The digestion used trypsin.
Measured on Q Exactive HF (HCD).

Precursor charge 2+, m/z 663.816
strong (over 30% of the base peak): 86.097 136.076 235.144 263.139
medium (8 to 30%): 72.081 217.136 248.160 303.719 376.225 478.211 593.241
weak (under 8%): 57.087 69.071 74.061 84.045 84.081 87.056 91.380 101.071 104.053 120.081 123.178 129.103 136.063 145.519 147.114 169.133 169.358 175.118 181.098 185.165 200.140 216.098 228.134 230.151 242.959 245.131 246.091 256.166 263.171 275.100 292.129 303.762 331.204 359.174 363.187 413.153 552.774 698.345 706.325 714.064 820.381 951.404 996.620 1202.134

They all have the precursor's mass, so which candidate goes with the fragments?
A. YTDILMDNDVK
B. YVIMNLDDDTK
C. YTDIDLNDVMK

B, sequence YVIMNLDDDTK. Matched b and y ions by option: 1 for A, 10 for B and 1 for C.

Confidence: very strong, 99%
Marked peaks:
235.14: a2
136.08: immonium Y
86.10: immonium L/I
263.14: b2
72.08: immonium V
248.16: y2
478.21: y4
593.24: y5
376.23: b3
359.17: int(IMN)
129.10: y1-H2O
363.19: y3
706.33: y6
246.09: int(MN)
147.11: y1
228.13: int(NL)
820.38: y7
245.13: b2-H2O
104.05: immonium M
200.14: int(NL-CO)
87.06: immonium N
84.08: immonium K-NH3
74.06: immonium T
230.15: y2-H2O
951.40: y8